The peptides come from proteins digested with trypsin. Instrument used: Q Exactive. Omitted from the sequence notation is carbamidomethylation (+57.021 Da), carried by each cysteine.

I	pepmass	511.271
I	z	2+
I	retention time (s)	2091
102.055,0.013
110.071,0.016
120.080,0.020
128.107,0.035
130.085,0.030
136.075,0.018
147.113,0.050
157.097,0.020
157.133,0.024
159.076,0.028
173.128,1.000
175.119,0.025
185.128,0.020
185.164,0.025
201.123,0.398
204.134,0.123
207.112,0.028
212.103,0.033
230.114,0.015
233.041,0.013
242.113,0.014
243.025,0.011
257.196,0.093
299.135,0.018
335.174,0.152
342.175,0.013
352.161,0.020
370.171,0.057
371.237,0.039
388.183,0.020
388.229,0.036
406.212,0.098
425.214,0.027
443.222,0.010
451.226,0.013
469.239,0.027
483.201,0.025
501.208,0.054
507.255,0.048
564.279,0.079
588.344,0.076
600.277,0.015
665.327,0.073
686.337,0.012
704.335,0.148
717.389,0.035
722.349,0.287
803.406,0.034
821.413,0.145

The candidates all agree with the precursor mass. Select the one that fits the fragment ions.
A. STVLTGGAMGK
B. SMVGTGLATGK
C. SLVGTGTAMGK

C.

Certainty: 0.99
Marked peaks: {"173.128": "a2", "201.123": "b2", "722.349": "y8", "335.174": "y3", "704.335": "y8-H2O", "821.413": "y9", "204.134": "y2", "406.212": "y4", "564.279": "y6", "665.327": "y7", "147.113": "y1", "507.255": "y5", "803.406": "y9-H2O", "212.103": "internal-GTA-H2O", "130.085": "y1-NH3", "159.076": "internal-GT", "157.097": "internal-VG", "230.114": "internal-GTA"}